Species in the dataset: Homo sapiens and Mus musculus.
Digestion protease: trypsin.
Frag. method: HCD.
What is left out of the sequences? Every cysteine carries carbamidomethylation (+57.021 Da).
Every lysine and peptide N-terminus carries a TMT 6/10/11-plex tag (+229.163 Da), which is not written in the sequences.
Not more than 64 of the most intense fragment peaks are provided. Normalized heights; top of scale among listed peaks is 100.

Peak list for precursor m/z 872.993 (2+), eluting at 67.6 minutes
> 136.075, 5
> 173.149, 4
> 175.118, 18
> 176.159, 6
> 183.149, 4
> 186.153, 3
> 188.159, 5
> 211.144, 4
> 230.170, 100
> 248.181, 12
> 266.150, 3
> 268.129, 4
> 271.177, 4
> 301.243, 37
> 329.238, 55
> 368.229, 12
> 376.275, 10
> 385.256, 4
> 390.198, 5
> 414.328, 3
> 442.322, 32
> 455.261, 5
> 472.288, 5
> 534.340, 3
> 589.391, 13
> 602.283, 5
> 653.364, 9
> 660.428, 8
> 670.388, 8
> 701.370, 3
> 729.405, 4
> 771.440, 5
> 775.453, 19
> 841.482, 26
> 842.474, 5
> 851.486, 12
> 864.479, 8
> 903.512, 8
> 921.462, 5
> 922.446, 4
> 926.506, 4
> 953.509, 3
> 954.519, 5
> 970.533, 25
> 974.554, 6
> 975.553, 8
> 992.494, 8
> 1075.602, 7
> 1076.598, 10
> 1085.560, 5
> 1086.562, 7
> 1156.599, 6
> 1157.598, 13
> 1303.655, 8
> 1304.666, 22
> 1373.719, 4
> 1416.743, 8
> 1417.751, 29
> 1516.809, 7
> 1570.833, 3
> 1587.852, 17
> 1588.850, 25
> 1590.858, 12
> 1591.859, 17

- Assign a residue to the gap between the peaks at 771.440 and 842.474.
  The residue mass of alanine (A) is 71.037, which matches the gap of 71.034.

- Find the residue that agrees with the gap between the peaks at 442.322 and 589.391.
  The peaks are 147.069 apart, matching phenylalanine (F) with residue mass 147.068.

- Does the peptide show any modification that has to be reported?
  No reportable modification.

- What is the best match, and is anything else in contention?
  VLFADQATPTSPIR
Confidence: 99%
Next best: none

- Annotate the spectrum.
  [(175.12, "y1"), (385.26, "y3"), (472.29, "y4"), (670.39, "y6"), (771.44, "y7"), (842.47, "y8"), (970.53, "y9"), (1085.56, "y10"), (1156.60, "y11"), (1303.66, "y12"), (1416.74, "y13"), (329.24, "b1"), (442.32, "b2"), (589.39, "b3"), (660.43, "b4"), (775.45, "b5"), (903.51, "b6"), (974.55, "b7"), (1075.60, "b8"), (271.18, "y2-NH3"), (368.23, "y3-NH3"), (455.26, "y4-NH3"), (653.36, "y6-NH3"), (953.51, "y9-NH3"), (301.24, "a1"), (414.33, "a2"), (864.48, "parent-NH3(2+)"), (183.15, "PI-CO internal"), (211.14, "PI internal"), (230.17, "intact tag")]

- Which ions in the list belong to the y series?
  y1, y3, y4, y6, y7, y8, y9, y10, y11, y12 and y13.

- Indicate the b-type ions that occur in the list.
  b1, b2, b3, b4, b5, b6, b7 and b8.

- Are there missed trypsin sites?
  No missed sites.